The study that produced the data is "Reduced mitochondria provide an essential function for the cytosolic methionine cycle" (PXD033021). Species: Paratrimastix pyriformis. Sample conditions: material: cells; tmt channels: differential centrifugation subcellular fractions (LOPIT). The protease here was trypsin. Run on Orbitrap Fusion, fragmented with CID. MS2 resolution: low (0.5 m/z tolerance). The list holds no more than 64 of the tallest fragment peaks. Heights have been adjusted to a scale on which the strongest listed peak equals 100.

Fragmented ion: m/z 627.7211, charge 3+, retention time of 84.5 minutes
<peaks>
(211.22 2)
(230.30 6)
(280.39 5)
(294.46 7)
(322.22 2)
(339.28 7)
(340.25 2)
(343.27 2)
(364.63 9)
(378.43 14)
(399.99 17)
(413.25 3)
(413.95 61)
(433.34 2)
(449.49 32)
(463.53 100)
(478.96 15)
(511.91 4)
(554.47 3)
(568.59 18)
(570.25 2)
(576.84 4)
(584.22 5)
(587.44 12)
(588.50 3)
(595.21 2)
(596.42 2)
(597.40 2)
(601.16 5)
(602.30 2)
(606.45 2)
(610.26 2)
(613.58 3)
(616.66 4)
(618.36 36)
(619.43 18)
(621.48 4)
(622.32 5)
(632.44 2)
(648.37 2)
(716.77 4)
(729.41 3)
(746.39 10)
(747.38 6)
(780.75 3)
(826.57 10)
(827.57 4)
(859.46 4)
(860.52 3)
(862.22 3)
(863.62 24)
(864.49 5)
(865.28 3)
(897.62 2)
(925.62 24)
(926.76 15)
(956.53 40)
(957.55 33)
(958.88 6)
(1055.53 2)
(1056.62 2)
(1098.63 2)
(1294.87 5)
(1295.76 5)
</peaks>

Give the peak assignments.
322.22 (y2 +FR); 618.36 (y5 +PAQ); 746.39 (y6 +Q); 859.46 (y7 +L); 956.53 (y8 +P); 478.96 (y8^2); 1055.53 (y9 +V); 1294.87 (y12 +PAA); 587.44 (b1 +[+229.1629]-K[+229.1629]); 294.46 (b1^2); 378.43 (b3^2 +PA); 826.57 (b4 +A); 413.95 (b4^2); 925.62 (b5 +V); 463.53 (b5^2); 511.91 (b6^2 +P); 568.59 (b7^2 +L); 632.44 (b8^2 +Q); 729.41 (y6-NH3); 897.62 (a5); 588.50 (b1 13C); 619.43 (y5 13C); 827.57 (b4 13C); 860.52 (y7 13C); 926.76 (b5 13C)

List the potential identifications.
[+229.1629]-K[+229.1629]PAAVPLQPAQFR
Conf.: 99%

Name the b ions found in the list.
b1, b3, b4, b5, b6, b7 and b8.